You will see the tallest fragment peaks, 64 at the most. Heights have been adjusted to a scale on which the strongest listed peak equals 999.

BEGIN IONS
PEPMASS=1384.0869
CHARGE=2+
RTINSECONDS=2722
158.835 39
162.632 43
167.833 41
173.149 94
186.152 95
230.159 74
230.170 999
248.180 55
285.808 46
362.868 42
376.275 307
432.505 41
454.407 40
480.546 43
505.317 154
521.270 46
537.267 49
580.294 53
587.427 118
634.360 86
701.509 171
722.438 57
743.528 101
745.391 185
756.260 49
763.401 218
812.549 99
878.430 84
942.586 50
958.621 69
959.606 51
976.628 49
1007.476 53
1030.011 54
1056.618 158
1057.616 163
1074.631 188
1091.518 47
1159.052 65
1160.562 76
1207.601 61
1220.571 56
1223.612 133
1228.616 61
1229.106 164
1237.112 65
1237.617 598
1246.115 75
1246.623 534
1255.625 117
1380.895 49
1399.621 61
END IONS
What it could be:
1. [TMT6plex]-K[TMT6plex]RS[Phospho]EDES[Phospho]ET[Phospho]EDEEEK[TMT6plex] (confidence 0.65)
Observed mass: 2766.159 Da
Annotation:
- y1, 376.275
- y2, 505.317
- y3, 634.360
- y4, 763.401
- y5, 878.430
- y6, 1007.476
- b1, 587.427
- b2, 743.528
- y4-H2O, 745.391
- b3-H3PO4, 812.549
- b5-H3PO4, 1056.618
- intact tag, 230.170
- b5-H3PO4 isotope, 1057.616

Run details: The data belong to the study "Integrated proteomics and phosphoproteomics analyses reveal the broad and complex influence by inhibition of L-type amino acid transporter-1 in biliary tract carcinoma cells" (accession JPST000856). Sample origin: Homo sapiens. Experimental condition: strain: KKU-055; material: biliary tract cancer cells; extract: IMAC phosphopeptide enrichment. Digestion: trypsin. The measurements were made on Q Exactive.